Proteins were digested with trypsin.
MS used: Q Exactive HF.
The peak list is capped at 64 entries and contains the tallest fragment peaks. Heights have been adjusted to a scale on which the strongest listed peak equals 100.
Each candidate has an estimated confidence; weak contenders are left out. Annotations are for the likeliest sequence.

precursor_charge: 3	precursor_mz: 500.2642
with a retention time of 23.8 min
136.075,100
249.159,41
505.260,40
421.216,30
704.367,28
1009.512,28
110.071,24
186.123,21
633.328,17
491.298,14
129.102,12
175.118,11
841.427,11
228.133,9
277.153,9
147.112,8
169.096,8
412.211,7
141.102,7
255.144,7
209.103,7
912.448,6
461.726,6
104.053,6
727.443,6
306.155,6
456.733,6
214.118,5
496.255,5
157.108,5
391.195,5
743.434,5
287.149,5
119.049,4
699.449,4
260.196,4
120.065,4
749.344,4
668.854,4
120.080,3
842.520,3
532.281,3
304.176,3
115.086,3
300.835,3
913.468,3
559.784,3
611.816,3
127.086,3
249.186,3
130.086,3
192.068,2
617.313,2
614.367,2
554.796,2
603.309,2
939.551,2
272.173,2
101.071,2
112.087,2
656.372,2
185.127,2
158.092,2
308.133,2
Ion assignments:
* 110.071 = Imm-H
* 112.087 = Imm-R-NH3
* 136.075 = Imm-Y
* 141.102 = PA-CO internal
* 157.108 = y1-H2O
* 158.092 = y1-NH3
* 169.096 = PA internal
* 175.118 = y1
* 186.123 = NV-CO internal
* 209.103 = AH internal
* 214.118 = NV internal
* 228.133 = LN internal
* 249.159 = a2
* 277.153 = b2
* 306.155 = PAH internal
* 391.195 = b3
* 412.211 = y8-H2O++
* 421.216 = y8++
* 456.733 = y9++
* 496.255 = y10-H2O++
* 505.260 = y10++
* 532.281 = y5
* 554.796 = y11++
* 611.816 = y12++
* 633.328 = y6
* 704.367 = y7
* 841.427 = y8
* 1009.512 = y10
Assignment: YLNVPAHATNGSVR
Probability: 99%
Calculated mass: 1497.7688 Da; Error: +1.3 ppm; Cleavages seen: 9 of 13; Precursor neutral mass: 1497.771 Da